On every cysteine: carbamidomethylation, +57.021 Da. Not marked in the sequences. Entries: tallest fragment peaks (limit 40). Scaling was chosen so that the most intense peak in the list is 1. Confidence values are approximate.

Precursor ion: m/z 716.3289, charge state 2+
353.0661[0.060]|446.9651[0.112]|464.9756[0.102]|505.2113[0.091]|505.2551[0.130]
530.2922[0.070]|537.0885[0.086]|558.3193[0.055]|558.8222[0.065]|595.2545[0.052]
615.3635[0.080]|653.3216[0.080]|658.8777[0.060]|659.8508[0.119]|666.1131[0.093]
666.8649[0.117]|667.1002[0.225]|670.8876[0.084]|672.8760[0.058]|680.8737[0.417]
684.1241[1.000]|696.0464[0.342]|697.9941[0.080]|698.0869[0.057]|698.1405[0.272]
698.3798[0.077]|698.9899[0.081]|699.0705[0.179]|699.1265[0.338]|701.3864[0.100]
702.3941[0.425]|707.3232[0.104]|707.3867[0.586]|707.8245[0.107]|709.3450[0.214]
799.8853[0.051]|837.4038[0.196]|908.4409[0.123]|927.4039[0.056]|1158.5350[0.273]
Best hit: ICSYAQGFAQMR
Probability correct: 90%
Modified residues: only the fixed ones
Bonds covered: 5 of 11
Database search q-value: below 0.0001
Protein: 6-phosphogluconate dehydrogenase, decarboxylating (gnd, Q931R3)
Position in protein: 329-340
Taxon: Staphylococcus aureus
Observed mass: 1430.643 Da
Assignments: y4 at 505.2551, y6 at 709.3450, y7 at 837.4038, y8 at 908.4409, y10 at 1158.5350, b5 at 595.2545, b8 at 927.4039, precursor-H2O²⁺ at 707.3232, precursor-H2O²⁺ iso1 at 707.8245

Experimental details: The sample analysed here came from Staphylococcus aureus. Conditions of this sample: strain: USA300 JE2; material: cells; medium: tryptic soy agar with 100 mM MgCl2; time: 24 h growth; extract: streptavidin enrichment of probe-labelled proteins. The proteins had been digested by trypsin. Mass spectrometer: LTQ Orbitrap. Fragmentation method: CID.